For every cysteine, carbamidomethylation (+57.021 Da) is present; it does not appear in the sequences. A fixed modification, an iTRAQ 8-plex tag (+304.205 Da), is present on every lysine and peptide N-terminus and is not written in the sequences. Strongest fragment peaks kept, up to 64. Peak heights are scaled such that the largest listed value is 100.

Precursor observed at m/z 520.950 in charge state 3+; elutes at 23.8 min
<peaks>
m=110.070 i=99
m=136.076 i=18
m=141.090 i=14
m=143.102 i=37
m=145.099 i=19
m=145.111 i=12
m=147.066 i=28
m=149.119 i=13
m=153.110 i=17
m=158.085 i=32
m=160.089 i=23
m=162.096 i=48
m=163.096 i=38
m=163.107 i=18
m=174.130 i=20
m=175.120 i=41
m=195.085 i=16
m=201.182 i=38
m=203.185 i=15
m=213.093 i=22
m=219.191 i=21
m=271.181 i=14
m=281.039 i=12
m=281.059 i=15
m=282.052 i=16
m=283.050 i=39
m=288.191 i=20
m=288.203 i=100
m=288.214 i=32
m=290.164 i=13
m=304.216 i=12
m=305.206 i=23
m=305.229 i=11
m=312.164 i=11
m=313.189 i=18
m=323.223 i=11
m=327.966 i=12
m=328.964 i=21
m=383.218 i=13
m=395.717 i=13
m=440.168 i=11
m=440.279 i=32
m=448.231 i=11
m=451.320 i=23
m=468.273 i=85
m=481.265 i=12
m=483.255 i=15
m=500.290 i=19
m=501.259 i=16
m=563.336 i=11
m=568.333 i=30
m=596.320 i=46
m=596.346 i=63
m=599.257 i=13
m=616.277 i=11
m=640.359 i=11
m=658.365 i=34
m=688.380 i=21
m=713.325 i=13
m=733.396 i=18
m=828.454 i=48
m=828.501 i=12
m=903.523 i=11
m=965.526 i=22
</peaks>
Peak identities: y1 = 175.120, y2 = 288.203, y4 = 500.290, y6 = 658.365, y8 = 828.454, y9 = 965.526, y9²⁺ = 483.255, b1 = 468.273, b2 = 596.346, b3 = 733.396, b4²⁺ = 395.717, y2-NH3 = 271.181, a1 = 440.279, a2 = 568.333, imm(H) = 110.070, imm(Y) = 136.076
Matches: {"YQHGLGTPDLR": "99%"}
Elemental formula: C62[13C]7H109N20[15N]O20
Calculated monoisotopic mass: 1559.8363 Da
Explained intensity: 41%
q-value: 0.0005
Protein match: C2 domain-containing protein (UVRAG, A0ABI8A0Z9)
Residues: 457-467
Taxon: Felis catus

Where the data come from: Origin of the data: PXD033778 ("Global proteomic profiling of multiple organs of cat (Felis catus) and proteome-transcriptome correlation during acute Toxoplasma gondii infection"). Source organism: Felis catus. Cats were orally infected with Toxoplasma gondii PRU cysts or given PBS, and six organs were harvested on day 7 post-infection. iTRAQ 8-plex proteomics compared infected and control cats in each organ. Tissue lysed in urea/thiourea, trypsin digestion, 8-plex iTRAQ labelling, SCX into 20 fractions, nanoLC on C18, TripleTOF 5600 data-dependent acquisition. The sample: time: 7 days post-infection. Protein digestion was performed with trypsin. Acquired on TripleTOF 5600.